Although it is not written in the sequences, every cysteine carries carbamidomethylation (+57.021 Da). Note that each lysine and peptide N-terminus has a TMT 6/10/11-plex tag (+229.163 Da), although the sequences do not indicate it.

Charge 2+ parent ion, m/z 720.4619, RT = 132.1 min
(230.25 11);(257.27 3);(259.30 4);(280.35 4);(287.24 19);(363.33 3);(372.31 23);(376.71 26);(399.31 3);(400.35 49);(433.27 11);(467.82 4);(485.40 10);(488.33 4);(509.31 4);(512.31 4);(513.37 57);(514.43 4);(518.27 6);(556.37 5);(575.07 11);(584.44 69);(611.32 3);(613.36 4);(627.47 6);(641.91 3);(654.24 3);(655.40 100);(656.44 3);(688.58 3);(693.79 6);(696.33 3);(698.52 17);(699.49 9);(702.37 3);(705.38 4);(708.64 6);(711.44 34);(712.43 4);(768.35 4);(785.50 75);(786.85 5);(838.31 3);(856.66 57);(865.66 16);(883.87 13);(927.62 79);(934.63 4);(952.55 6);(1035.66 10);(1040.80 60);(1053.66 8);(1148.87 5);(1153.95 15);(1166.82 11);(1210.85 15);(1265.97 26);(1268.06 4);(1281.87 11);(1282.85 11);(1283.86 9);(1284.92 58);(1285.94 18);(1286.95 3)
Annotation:
655.40: b5
927.62: y9
785.50: y7
584.44: b4
1040.80: y10
856.66: y8
513.37: b3
400.35: b2
711.44: prec-H2O^2
1265.97: b11
372.31: a2
287.24: b1
865.66: b7
1153.95: y11
1166.82: b10
485.40: a3
1035.66: b9-H2O
1053.66: b9
952.55: b8
627.47: a5
1148.87: b10-H2O
556.37: a4
514.43: b3 iso1
488.33: y4
259.30: a1
934.63: b8-H2O
257.27: y2-NH3
688.58: y6
656.44: b5 iso1
Top hit: GLLAAPLSTLVR (99%)
Formula: C63[13C]4H119N16[15N]O17 | Precursor error: +1.3 ppm | Matched intensity: 71% | Bond coverage: 11 of 11 | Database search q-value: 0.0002 | From protein: 6-deoxyerythronolide-B synthase EryA1 (PAPYR_2110, A0ABQ8UUU9) | Species: Paratrimastix pyriformis | Residues whose order the peaks leave open: none

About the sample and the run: The sample under study is from Paratrimastix pyriformis. Conditions of this sample: material: cells; tmt channels: differential centrifugation subcellular fractions (LOPIT). Proteolysis: trypsin. Fragmentation was carried out by CID, with Orbitrap Fusion as the instrument. Fragment m/z values are accurate only to about 0.5.